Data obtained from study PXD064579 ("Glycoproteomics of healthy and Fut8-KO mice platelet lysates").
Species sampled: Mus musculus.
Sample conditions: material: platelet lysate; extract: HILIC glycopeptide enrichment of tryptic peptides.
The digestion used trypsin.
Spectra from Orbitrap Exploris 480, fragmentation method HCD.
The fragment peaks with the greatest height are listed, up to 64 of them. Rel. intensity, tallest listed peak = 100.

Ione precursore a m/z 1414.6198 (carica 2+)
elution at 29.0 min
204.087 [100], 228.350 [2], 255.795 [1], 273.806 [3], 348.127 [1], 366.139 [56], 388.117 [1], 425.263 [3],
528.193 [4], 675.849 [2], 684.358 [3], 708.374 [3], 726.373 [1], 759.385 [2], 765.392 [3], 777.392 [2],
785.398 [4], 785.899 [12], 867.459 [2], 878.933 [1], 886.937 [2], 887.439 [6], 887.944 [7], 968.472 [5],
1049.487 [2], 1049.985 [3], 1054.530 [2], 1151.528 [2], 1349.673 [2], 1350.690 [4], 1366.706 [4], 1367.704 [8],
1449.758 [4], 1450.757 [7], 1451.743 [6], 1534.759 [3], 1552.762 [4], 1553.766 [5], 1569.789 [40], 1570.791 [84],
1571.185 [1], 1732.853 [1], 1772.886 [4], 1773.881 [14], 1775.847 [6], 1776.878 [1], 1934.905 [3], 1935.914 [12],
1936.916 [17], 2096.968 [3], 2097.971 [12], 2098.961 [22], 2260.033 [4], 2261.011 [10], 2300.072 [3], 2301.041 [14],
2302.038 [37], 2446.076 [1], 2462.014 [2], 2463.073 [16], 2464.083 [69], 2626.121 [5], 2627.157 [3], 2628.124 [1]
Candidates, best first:
1. VVN[+1460.5288]STTGPGEHLR picked at isotope +1 [90%]
Theoretical neutral mass: 2826.2289 Da; Explained intensity: 64%; Bonds covered: 4 of 12; Protein: Thrombospondin-1 (Thbs1, P35441); Taxon: Mus musculus; Order taken from the database: V1-N3, S4-T6, P8-E10, H11-R13
Ion assignments:
y3	425.263
y6	708.374
y7	765.392
y10	1054.530
y11-NH3	1151.528
HexNAc	204.087
HexHexNAc	366.139
Hex2HexNAc	528.193
Y1 2+	785.398
Y2 2+	886.937
Y0	1366.706
Y1	1569.789
Y2	1772.886
Y3	1934.905
Y4	2096.968
Y1 2+ M+1	785.899
Y2 2+ M+1	887.439
Y2 2+ M+2	887.944
Y0 M+1	1367.704
Y1 M+1	1570.791
Y2 M+1	1773.881
Y3 M+1	1935.914
Y3 M+2	1936.916
Y4 M+1	2097.971
Y4 M+2	2098.961